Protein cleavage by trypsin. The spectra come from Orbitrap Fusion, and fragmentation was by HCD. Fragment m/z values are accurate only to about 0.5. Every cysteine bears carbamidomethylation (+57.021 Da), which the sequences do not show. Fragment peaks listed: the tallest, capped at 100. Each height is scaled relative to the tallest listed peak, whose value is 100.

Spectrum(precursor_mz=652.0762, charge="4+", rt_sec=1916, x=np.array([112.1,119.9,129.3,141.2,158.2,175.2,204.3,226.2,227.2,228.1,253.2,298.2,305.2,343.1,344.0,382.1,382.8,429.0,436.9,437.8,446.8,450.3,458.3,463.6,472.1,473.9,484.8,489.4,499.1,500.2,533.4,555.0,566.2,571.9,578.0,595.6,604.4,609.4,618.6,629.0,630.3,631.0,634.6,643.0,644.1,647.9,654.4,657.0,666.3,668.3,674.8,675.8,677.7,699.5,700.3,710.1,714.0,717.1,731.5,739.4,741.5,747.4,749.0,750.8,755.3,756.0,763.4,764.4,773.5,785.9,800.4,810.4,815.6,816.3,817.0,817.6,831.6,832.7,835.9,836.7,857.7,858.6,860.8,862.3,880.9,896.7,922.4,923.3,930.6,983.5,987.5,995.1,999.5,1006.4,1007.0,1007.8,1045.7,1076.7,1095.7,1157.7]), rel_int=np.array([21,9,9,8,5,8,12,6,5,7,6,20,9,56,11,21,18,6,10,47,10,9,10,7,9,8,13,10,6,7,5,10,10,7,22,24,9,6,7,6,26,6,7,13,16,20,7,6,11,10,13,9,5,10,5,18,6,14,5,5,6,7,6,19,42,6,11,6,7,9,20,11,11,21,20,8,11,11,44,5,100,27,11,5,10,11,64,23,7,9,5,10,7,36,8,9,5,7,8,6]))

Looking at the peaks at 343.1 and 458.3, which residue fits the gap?
Difference 115.2, in line with aspartate (D) (residue mass 115.0).

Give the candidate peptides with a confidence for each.
ASETGRPARVEPTFVDEPAHDPAR (confidence 0.99)

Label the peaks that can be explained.
119.9 is imm(F); 158.2 is y1-NH3; 175.2 is y1; 228.1 is y2-H2O; 298.2 is y5²⁺; 343.1 is y3; 458.3 is y4; 484.8 is y13³⁺; 578.0 is b11²⁺; 647.9 is precursor-H2O⁴⁺; 666.3 is y6; 699.5 is b7; 700.3 is b7 M+1; 750.8 is b14²⁺; 755.3 is b21³⁺; 763.4 is y7; 764.4 is y7 M+1; 800.4 is b15²⁺; 857.7 is b16²⁺; 922.4 is b17²⁺; 1006.4 is b19²⁺

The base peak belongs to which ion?
m/z 857.7 is due to b16²⁺, that is, the first 16 residues (ASETGRPARVEPTFVD), charge 2+.